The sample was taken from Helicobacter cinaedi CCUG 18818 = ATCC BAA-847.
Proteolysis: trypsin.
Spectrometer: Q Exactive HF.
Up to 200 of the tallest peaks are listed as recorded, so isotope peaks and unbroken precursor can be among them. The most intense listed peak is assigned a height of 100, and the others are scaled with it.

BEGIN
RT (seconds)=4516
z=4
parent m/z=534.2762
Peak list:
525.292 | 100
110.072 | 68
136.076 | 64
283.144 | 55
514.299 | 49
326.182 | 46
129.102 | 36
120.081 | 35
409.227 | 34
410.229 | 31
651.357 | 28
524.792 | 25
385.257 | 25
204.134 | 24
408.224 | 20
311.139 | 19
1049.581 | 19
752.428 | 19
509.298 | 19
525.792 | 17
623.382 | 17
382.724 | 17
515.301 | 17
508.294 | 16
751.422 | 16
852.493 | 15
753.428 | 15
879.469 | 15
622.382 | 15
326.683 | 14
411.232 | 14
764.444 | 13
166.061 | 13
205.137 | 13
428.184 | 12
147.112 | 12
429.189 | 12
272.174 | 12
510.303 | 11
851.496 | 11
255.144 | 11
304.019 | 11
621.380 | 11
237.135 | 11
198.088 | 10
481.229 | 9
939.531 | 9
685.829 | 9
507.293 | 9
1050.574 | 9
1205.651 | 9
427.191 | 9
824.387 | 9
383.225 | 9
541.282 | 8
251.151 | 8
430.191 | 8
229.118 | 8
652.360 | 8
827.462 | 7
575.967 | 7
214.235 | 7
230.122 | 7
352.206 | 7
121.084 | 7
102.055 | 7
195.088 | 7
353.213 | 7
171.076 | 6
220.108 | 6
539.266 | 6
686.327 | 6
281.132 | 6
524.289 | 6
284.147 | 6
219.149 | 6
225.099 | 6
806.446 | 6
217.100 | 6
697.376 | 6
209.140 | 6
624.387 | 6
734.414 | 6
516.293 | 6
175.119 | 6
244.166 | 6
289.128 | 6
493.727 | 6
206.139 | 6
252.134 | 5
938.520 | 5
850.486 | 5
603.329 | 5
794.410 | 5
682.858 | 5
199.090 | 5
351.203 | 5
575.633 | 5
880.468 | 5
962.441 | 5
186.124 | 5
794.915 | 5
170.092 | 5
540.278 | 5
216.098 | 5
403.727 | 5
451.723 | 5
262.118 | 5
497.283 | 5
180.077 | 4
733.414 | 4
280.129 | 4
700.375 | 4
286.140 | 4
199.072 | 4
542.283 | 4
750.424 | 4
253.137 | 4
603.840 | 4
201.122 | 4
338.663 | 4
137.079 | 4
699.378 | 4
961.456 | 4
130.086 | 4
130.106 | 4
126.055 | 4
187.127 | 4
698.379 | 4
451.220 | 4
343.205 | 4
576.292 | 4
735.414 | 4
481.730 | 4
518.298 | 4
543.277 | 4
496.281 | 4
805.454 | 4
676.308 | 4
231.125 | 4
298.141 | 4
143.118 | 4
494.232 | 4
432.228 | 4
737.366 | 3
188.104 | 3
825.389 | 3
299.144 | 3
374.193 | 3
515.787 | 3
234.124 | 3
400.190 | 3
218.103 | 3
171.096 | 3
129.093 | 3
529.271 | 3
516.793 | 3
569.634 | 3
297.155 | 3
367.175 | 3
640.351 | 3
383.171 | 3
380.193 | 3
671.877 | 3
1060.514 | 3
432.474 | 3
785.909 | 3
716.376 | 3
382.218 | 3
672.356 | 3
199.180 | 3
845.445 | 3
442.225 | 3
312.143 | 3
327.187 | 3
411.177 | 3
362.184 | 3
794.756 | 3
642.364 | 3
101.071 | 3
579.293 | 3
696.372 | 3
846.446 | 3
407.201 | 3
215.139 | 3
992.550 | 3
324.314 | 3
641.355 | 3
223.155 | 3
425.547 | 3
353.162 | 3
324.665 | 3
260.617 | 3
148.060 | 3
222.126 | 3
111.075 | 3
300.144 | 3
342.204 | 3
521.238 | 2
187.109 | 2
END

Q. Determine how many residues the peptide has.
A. Residues: 19.

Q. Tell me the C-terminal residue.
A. R (arginine).

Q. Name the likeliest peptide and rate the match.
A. YFVHSTGHGVGLDIHELPR
Confidence: near certain

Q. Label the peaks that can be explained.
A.
ion	m/z
imm. E	102.06
imm. H	110.07
imm. H isotope	111.08
imm. F	120.08
imm. F isotope	121.08
imm. Y	136.08
imm. Y isotope	137.08
y1	175.12
internal GH	195.09
internal LD-CO	201.12
internal VH-CO	209.14
internal IH-CO	223.16
internal HS	225.10
internal LD	229.12
internal VH	237.14
internal IH	251.15
y2-NH3	255.14
y2	272.17
a2	283.14
a2 isotope	284.15
internal GLD	286.14
b2	311.14
b2 isotope	312.14
y5 2+	326.18
y5 2+ isotope	326.68
y5 2+ 2nd isotope	327.19
internal LDI	342.20
internal IHE-H2O	362.18
internal IHE	380.19
a3	382.22
y6 2+	382.72
y6 2+ isotope	383.23
y3	385.26
b9 2+	493.73
b9 2+ isotope	494.23
y4-H2O	496.28
y4	514.30
y4 isotope	515.30
y9-H2O 2+	516.29
y9-H2O 2+ isotope	516.79
y9 2+	525.29
y9 2+ isotope	525.79
y16 3+	575.63
y16 3+ isotope	575.97
y11 2+	603.33
y5	651.36
y5 isotope	652.36
b13 2+	685.83
b13 2+ isotope	686.33
y13 2+	700.38
y6	764.44
y15-NH3 2+	785.91
y15 2+	794.41
y15 2+ isotope	794.92
y7	879.47
y7 isotope	880.47
y8	992.55
y9	1049.58
y11	1205.65

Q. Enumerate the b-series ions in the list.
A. b2, b9 and b13.

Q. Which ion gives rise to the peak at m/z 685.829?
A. What appears at m/z 685.829 is b13 2+, namely the first 13 residues (YFVHSTGHGVGLD), charge 2+.

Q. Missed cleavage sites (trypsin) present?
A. No missed sites.